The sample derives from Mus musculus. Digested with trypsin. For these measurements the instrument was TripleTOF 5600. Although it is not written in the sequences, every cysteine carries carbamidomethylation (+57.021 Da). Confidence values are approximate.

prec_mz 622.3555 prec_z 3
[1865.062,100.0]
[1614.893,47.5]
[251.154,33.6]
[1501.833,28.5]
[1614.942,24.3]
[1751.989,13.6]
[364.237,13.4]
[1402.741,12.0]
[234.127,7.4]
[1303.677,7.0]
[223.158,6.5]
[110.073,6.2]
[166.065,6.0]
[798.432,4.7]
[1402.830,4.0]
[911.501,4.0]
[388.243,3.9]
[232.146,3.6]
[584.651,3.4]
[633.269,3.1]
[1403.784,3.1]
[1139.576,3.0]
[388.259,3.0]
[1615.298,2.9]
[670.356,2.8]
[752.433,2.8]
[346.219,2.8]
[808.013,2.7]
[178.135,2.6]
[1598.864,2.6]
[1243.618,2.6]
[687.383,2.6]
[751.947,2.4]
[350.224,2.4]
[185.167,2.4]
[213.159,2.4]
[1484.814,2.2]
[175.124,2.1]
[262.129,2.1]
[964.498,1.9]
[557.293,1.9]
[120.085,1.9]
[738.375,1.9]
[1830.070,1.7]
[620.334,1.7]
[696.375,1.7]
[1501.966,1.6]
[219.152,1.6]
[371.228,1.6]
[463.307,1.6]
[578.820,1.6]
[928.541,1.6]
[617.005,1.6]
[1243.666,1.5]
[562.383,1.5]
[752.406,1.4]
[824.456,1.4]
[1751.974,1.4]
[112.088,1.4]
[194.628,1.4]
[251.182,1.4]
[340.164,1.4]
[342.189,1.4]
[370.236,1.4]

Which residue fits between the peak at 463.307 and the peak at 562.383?
The residue matching the gap of 99.076 is valine (V), residue mass 99.068.

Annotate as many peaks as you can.
p 1865.062 | y(14) 1614.893 | b(2) 251.154 | y(13) 1501.833 | b(3) 364.237 | y(12) 1402.741 | y(11) 1303.677 | a(2) 223.158 | immonium H 110.073 | y(7)-NH3 798.432 | y(8)-NH3 911.501 | y(3) 388.243 | y(10)-NH3 1139.576 | y(6)-NH3 670.356 | b(3)-H2O 346.219 | y(6) 687.383 | int LV-CO 185.167 | int LV 213.159 | y(13)-NH3 1484.814 | y(5)-NH3 557.293 | b(4) 463.307 | y(10)^2 578.820 | y(8) 928.541 | b(5) 562.383 | y(15) 1751.974 | immonium R-NH3 112.088 | y(3)^2 194.628 | y(3)-H2O 370.236

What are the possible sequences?
* IHLVVFNNLQLADGRR - secure

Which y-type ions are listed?
y3, y6, y8, y10, y11, y12, y13, y14 and y15.

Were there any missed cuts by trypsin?
1 found, after R15.

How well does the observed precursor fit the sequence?
Referenced to the computed m/z of 622.3550, the error is +0.8 ppm.

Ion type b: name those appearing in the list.
b2, b3, b4 and b5.